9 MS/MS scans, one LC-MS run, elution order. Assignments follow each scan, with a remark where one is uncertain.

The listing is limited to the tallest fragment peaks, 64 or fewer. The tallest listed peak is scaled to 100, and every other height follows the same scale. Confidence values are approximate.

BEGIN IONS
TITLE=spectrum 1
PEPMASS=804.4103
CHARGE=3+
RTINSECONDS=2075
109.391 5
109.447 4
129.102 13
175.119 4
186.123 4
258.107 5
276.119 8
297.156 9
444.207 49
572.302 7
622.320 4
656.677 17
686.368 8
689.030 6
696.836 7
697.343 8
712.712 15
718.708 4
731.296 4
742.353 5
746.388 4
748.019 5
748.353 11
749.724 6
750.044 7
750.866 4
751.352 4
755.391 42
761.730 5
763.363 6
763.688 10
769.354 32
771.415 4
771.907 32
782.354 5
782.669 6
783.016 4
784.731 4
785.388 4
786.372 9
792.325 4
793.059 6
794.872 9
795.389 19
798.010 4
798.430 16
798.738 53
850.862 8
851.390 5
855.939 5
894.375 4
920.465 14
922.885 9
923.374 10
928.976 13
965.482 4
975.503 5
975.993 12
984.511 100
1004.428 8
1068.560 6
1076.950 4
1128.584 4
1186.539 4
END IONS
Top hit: RPNNPPRPQGEKPAGNEKPAQE
Reliability: strong
Not ruled out: none close
Modifications: none
Elemental formula: C101H163N35O34
Monoisotopic mass: 2410.2102 Da
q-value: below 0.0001
Matched peaks: 258.107 is y2-H2O; 276.119 is y2; 297.156 is int. PAQ; 444.207 is y4; 572.302 is y5; 622.320 is b11²⁺; 686.368 is b12²⁺; 798.738 is precursor-NH3³⁺; 855.939 is b16²⁺; 920.465 is b17²⁺; 965.482 is y18²⁺; 975.503 is b18-H2O²⁺; 975.993 is b18-NH3²⁺; 984.511 is b18²⁺; 1068.560 is b20²⁺

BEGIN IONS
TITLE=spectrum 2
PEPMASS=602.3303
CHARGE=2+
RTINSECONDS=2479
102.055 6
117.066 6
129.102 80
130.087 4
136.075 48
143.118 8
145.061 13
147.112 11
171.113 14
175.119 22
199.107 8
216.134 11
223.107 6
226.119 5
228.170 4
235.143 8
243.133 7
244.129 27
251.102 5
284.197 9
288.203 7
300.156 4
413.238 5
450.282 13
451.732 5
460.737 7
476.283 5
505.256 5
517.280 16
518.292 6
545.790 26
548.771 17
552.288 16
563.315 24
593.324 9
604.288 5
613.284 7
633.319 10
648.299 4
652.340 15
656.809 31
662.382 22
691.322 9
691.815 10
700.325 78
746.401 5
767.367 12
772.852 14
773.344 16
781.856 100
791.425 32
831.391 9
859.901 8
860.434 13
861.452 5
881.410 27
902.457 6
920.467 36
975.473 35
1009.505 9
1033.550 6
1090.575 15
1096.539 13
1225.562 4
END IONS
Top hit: LGLEEVSSNKK
Reliability: very strong
Not ruled out: none close
Modifications: none
Elemental formula: C51H90N14O19
Monoisotopic mass: 1202.6507 Da
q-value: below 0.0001
Matched peaks: 102.055 is immonium E; 129.102 is y1-H2O; 130.087 is y1-NH3; 143.118 is a2; 147.112 is y1; 171.113 is b2; 284.197 is b3; 300.156 is int. GLE; 413.238 is b4; 451.732 is y8-H2O²⁺; 460.737 is y8²⁺; 476.283 is y4; 517.280 is y9²⁺; 545.790 is y10²⁺; 563.315 is y5; 593.324 is precursor-H2O²⁺; 662.382 is y6; 791.425 is y7; 902.457 is y8-H2O; 920.467 is y8; 1033.550 is y9; 1090.575 is y10
Likely also present: VKDNIDTELR/2 at m/z 601.82, with 175.119 is y1; 228.170 is b2; 288.203 is y2; 518.292 is y4; 633.319 is y5; 746.401 is y6; 975.473 is y8

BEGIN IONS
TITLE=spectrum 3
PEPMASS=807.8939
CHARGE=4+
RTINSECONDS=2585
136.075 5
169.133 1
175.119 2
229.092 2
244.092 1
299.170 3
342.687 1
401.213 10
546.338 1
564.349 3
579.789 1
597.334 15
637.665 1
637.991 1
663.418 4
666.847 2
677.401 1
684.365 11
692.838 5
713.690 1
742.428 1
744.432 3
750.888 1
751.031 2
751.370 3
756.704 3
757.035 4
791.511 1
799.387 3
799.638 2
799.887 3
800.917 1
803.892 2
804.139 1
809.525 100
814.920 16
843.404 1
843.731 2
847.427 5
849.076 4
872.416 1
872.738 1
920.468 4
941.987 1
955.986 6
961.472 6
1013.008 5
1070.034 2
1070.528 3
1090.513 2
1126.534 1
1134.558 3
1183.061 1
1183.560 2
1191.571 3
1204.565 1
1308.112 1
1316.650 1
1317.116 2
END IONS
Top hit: NNNPRPVQQQRPAQPNANNENYSPVPER
Reliability: very strong
Not ruled out: none close
Modifications: none
Elemental formula: C134H210N48O46
Monoisotopic mass: 3227.5569 Da
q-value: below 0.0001
From protein: Transcription termination factor Rho (rho, A0A412YG08)
Location: 278-305
Matched peaks: 136.075 is immonium Y; 175.119 is y1; 229.092 is b2; 244.092 is int. NE; 299.170 is y5²⁺; 342.687 is y6²⁺; 401.213 is y3; 579.789 is b10-H2O²⁺; 597.334 is y5; 637.665 is b17³⁺; 666.847 is b11²⁺; 684.365 is y6; 713.690 is b19³⁺; 750.888 is b13²⁺; 756.704 is b20³⁺; 757.035 is b20³⁺ iso1; 814.920 is b14²⁺; 847.427 is y7; 849.076 is b22³⁺; 920.468 is b8; 955.986 is b17²⁺; 961.472 is y8; 1013.008 is b18²⁺; 1070.034 is b19²⁺; 1070.528 is b19²⁺ iso1; 1090.513 is y9; 1134.558 is b20²⁺; 1183.061 is b21-NH3²⁺; 1183.560 is b21-NH3²⁺ iso1; 1191.571 is b21²⁺; 1204.565 is y10; 1308.112 is b23-NH3²⁺

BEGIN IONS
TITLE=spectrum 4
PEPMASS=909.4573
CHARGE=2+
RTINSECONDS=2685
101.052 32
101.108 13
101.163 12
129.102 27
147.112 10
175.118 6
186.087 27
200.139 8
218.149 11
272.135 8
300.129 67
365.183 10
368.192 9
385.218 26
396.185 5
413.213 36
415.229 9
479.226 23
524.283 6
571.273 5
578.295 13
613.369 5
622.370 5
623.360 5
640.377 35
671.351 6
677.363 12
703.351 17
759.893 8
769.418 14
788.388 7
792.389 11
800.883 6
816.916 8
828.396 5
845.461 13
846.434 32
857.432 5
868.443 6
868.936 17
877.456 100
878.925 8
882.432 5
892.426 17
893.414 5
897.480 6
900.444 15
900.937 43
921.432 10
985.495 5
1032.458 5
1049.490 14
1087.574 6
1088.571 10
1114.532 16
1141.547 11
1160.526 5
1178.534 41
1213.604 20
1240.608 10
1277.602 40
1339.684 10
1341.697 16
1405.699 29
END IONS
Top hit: IEAGKQM(ox)DNLEANLQK
Reliability: weak
Not ruled out: none close
Matched peaks: 101.108 is immonium K; 129.102 is y1-H2O; 147.112 is y1; 788.388 is y14²⁺; 877.456 is precursor-CH4SO²⁺; 900.444 is precursor-H2O²⁺; 900.937 is precursor-NH3²⁺

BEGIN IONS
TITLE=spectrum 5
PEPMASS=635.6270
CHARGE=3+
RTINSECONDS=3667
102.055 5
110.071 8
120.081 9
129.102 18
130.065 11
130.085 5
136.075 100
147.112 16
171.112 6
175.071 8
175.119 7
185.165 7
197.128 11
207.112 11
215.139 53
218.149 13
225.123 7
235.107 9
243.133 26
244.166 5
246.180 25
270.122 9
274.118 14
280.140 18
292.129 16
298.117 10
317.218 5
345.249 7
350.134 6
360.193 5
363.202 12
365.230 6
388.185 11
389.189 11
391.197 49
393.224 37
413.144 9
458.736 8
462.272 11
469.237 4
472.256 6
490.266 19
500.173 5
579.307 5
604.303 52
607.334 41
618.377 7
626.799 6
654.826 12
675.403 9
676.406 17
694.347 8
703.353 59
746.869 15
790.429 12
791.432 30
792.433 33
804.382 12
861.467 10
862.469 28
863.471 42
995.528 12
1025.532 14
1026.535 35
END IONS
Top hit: (pyro)-QWDSPTPGHPERDIMR
Reliability: strong
Not ruled out: none close
Modifications: cyclisation to pyroglutamate on the N-terminus
Elemental formula: C82H121N25O26S
Monoisotopic mass: 1903.8635 Da
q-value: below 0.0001
Matched peaks: 102.055 is immonium E; 110.071 is immonium H; 175.119 is y1; 270.122 is a2; 298.117 is b2; 413.144 is b3; 458.736 is y7²⁺; 500.173 is b4; 604.303 is y10²⁺; 654.826 is y11²⁺; 694.347 is y12-H2O²⁺; 703.353 is y12²⁺; 746.869 is y13²⁺; 804.382 is y14²⁺

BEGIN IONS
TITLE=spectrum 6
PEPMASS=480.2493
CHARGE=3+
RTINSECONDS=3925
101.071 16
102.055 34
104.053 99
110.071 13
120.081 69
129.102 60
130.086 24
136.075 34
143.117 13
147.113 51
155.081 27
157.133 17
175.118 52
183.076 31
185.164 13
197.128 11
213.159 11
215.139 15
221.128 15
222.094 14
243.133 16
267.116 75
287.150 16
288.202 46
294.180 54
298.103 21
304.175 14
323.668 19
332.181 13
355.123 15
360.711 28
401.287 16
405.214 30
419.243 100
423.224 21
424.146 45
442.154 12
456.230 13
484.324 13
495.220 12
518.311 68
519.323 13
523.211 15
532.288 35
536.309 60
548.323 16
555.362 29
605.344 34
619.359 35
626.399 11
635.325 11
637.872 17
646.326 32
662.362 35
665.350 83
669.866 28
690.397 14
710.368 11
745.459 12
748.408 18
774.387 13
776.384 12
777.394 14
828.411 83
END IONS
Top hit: FRLDNQEIEFK
Reliability: very strong
Not ruled out: none close
Modifications: none
Elemental formula: C65H99N17O20
Monoisotopic mass: 1437.7252 Da
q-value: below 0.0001
Matched peaks: 101.071 is immonium Q; 102.055 is immonium E; 120.081 is immonium F; 129.102 is y1-H2O; 130.086 is y1-NH3; 147.113 is y1; 287.150 is b2-NH3; 294.180 is y2; 304.175 is b2; 323.668 is b5²⁺; 405.214 is y3-H2O; 423.224 is y3; 532.288 is b4; 536.309 is y4; 646.326 is b5; 665.350 is y5; 774.387 is b6; 776.384 is y6-NH3
Likely also present: VGIGHGNLAAM(ox)LLR/3 at m/z 479.94, with 175.118 is y1; 288.202 is y2; 401.287 is y3; 548.323 is y4; 619.359 is y5; 635.325 is b7; 690.397 is y6; 748.408 is b8

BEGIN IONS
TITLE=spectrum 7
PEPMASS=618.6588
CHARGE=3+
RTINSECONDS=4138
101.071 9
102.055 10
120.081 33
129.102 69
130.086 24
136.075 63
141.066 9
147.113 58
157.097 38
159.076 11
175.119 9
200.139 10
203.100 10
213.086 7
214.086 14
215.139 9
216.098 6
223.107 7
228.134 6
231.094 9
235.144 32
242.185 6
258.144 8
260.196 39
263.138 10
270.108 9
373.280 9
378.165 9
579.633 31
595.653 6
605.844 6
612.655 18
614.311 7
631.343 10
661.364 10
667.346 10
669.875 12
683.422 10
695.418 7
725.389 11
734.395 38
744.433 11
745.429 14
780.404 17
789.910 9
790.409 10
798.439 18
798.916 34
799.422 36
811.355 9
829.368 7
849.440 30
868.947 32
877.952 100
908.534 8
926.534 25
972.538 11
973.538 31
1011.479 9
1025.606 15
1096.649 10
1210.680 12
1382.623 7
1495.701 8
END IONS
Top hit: VGTEEQNAVKDFYIIK
Reliability: very strong
Not ruled out: none close
Modifications: none
Elemental formula: C84H132N20O27
Monoisotopic mass: 1852.9571 Da
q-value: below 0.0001
Matched peaks: 101.071 is immonium Q; 102.055 is immonium E; 120.081 is immonium F; 129.102 is a2; 130.086 is y1-NH3; 136.075 is immonium Y; 141.066 is int. GT-H2O; 147.113 is y1; 157.097 is b2; 159.076 is int. GT; 242.185 is y2-H2O; 258.144 is b3; 260.196 is y2; 373.280 is y3; 605.844 is y10²⁺; 612.655 is precursor-H2O³⁺; 661.364 is y11-NH3²⁺; 669.875 is y11²⁺; 725.389 is y12-H2O²⁺; 734.395 is y12²⁺; 789.910 is y13-H2O²⁺; 790.409 is y13-NH3²⁺; 798.439 is y6; 798.916 is y13²⁺; 799.422 is y13²⁺ iso1; 811.355 is b8-H2O; 829.368 is b8; 849.440 is y14²⁺; 868.947 is y15-H2O²⁺; 877.952 is y15²⁺; 926.534 is y7; 1025.606 is y8; 1096.649 is y9; 1210.680 is y10

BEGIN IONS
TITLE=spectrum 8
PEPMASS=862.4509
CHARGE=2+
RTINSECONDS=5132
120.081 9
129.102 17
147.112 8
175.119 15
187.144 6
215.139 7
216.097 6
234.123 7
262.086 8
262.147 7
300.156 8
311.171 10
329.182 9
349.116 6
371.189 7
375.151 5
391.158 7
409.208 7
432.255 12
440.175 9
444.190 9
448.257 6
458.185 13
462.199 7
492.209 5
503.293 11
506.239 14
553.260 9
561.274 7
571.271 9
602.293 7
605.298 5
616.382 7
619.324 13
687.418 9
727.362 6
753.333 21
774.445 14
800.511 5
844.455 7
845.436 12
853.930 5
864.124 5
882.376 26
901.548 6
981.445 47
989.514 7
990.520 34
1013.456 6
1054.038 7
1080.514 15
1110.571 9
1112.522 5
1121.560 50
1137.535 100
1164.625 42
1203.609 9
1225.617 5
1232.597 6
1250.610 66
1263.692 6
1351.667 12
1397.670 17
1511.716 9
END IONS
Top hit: KAGELLVDNDFLFDK
Reliability: strong
Not ruled out: none close
Modifications: none
Elemental formula: C79H122N18O25
Monoisotopic mass: 1722.8829 Da
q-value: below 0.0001
From protein: 2,3-bisphosphoglycerate-dependent phosphoglycerate mutase (gpmA, A0A3E4L1F6)
Location: 38-52
Matched peaks: 120.081 is immonium F; 129.102 is y1-H2O; 147.112 is y1; 409.208 is y3; 853.930 is precursor-NH3²⁺; 1013.456 is y8; 1112.522 is y9; 1225.617 is y10
Likely also present: GTDTTIGVVEGMQFDR/2 at m/z 863.41, with 175.119 is y1; 375.151 is b4; 753.333 is y6; 882.376 is y7; 981.445 is y8; 1080.514 is y9; 1137.535 is y10; 1250.610 is y11; 1351.667 is y12

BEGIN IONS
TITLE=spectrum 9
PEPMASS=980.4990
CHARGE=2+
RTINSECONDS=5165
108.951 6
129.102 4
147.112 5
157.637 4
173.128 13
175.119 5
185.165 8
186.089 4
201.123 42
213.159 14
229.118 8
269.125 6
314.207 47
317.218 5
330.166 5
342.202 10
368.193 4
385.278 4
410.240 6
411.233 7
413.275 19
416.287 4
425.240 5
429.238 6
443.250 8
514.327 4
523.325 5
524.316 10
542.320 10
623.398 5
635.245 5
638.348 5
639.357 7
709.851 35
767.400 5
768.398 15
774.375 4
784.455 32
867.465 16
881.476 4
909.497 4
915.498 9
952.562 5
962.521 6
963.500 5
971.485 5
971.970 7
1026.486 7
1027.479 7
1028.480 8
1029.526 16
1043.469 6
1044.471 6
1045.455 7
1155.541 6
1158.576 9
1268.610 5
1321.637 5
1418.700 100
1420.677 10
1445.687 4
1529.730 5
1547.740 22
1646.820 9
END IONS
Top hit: TVIVEPYENMPAAEVGLK
Reliability: strong
Not ruled out: none close
Modifications: none
Elemental formula: C88H142N20O28S
Monoisotopic mass: 1959.0023 Da
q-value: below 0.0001
Matched peaks: 129.102 is y1-H2O; 147.112 is y1; 173.128 is a2; 185.165 is int. VI-CO; 201.123 is b2; 213.159 is int. VI; 229.118 is int. VE; 314.207 is b3; 317.218 is y3; 342.202 is int. IVE; 385.278 is a4; 413.275 is b4; 416.287 is y4; 514.327 is a5; 542.320 is b5; 635.245 is int. PYENM; 709.851 is y13²⁺; 774.375 is y14²⁺; 784.455 is y8; 915.498 is y9; 1158.576 is y11; 1321.637 is y12; 1418.700 is y13; 1529.730 is y14-H2O; 1547.740 is y14; 1646.820 is y15

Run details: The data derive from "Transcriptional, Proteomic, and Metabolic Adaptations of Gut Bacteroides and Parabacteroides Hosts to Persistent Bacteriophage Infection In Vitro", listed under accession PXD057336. Digestion was done with trypsin. These are HCD spectra acquired on Orbitrap Exploris 480.